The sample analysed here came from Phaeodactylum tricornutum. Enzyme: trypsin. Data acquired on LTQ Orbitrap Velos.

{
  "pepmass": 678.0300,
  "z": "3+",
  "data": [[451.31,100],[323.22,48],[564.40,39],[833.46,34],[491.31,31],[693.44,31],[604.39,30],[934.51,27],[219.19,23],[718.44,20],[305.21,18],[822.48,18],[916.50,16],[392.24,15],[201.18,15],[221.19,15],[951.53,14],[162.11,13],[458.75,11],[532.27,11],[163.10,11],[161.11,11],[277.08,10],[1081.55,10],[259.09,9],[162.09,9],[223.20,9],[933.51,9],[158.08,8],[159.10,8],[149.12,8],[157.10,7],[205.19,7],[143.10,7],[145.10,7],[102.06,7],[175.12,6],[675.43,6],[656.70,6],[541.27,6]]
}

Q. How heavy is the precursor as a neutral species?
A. Result 2031.068 Da; calc: (m/z − 1.00728) × 3.

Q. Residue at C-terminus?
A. The residue is lysine (K).

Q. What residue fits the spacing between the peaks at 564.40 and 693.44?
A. Observed difference: 129.04. Matching residue: glutamate (E). Residue mass: 129.04.

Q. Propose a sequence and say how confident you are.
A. [iTRAQ8plex]-SVLNDTM[Oxidation]EEEIK[iTRAQ8plex] [0.99]

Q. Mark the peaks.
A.
- y1, 451.31
- y2, 564.40
- y3, 693.44
- y4, 822.48
- y5, 951.53
- b1, 392.24
- b2, 491.31
- b3, 604.39
- b4, 718.44
- b5, 833.46
- b6, 934.51
- b7, 1081.55
- y3-18, 675.43
- y5-18, 933.51
- y6-17^2, 541.27
- b6-18, 916.50
- prec-64^3, 656.70
- int. EE, 259.09
- int. M[Oxidation]E, 277.08
- E immonium, 102.06
- tag ion, 305.21

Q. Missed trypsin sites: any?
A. No site was missed.